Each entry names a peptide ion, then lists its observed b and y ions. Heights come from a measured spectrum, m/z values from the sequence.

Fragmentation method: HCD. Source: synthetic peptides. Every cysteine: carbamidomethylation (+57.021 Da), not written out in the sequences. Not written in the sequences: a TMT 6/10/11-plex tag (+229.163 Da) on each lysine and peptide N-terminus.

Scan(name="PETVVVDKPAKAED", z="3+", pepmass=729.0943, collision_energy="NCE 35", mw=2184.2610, Mz=[456.266, 557.313, 608.869, 656.382, 663.905, 666.382, 691.382, 715.916, 755.450, 762.419, 765.451, 814.985, 854.518, 859.472, 865.509, 969.545, 1216.730, 1430.826], rel=[18, 10, 100, 18, 23, 5, 14, 8, 14, 5, 5, 7, 7, 29, 8, 41, 5, 4], ann=["b2", "b3", "y7^2", "b4", "b8^2", "y8^2", "y4", "y9^2", "b5", "y5", "y10^2", "y11^2", "b6", "y6", "y12^2", "b7", "y7", "y9"])

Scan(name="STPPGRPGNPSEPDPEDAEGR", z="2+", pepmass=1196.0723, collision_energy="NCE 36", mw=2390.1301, Mz=[175.119, 232.140, 317.202, 418.250, 432.220, 547.247, 773.342, 809.905, 825.478, 980.466, 985.422, 987.451, 1080.506, 1093.595, 1109.016, 1298.550, 1406.723, 1618.802], rel=[4, 11, 1, 5, 27, 6, 100, 8, 4, 3, 8, 5, 2, 3, 2, 2, 5, 31], ann=["y1", "y2", "b1", "b2", "y4", "y5", "y7", "b14^2", "b6", "b17^2", "y9", "y19^2", "b19^2", "b9", "b20^2", "y12", "b12", "b14"])

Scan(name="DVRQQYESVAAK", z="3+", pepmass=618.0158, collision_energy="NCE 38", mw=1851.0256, Mz=[259.679, 300.687, 345.197, 364.716, 376.276, 428.746, 444.266, 447.313, 510.277, 518.350, 574.799, 600.367, 667.849, 703.367, 704.450, 704.891, 728.425, 738.886, 754.425, 833.493, 856.484, 996.556, 1124.615, 1148.590, 1235.622, 1252.673, 1334.690, 1405.727], rel=[1, 13, 52, 16, 39, 13, 9, 55, 10, 96, 48, 6, 32, 31, 41, 4, 2, 13, 100, 19, 3, 8, 2, 4, 4, 2, 3, 3], ann=["y3^2", "b3^2", "b1", "b4^2", "y1", "b5^2", "b2", "y2", "b6^2", "y3", "b7^2", "b3", "b9^2", "b10^2", "y5", "y10^2", "b4", "b11^2", "y11^2", "y6", "b5", "y7", "y8", "b7", "b8", "y9", "b9", "b10"])